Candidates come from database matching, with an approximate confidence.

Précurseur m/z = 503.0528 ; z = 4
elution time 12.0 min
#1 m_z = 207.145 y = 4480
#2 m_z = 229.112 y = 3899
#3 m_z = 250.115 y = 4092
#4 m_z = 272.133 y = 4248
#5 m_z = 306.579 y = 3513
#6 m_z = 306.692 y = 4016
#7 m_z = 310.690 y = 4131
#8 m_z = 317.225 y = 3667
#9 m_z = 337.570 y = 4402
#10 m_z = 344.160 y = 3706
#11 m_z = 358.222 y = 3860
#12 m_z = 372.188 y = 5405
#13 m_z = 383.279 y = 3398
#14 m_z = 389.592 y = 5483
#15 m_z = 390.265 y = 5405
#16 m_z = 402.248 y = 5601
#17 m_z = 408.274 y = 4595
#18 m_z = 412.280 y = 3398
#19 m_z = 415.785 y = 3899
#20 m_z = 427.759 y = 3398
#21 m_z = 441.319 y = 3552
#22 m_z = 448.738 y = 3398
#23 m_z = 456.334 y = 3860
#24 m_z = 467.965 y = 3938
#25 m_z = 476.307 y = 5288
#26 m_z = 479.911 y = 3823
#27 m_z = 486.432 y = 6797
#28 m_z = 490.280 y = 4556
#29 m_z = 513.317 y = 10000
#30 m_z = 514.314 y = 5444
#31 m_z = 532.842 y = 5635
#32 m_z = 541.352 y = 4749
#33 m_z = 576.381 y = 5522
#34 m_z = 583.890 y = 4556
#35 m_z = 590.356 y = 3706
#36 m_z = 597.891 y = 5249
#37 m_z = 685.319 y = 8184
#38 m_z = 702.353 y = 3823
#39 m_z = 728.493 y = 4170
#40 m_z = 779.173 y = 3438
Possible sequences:
1) RDLKVVKKNILDSKPAAN - probable, 90%
Mods: none | Chemical formula: C88H157N27O26 | Error: +1.4 ppm | Organism: Mus musculus
Peaks accounted for: y4 372.188 | y7 702.353 | b2 272.133 | b4 513.317 | b5++ 306.692 | b9++ 541.352 | b10++ 597.891 | y7-NH3 685.319 | b9-NH3++ 532.842

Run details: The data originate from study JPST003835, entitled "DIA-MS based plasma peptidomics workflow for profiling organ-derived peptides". Sample species: Mus musculus. Sample details: material: kidney; extract: endogenous peptide extract. Measurement was carried out with no protease digestion. Acquired on timsTOF HT.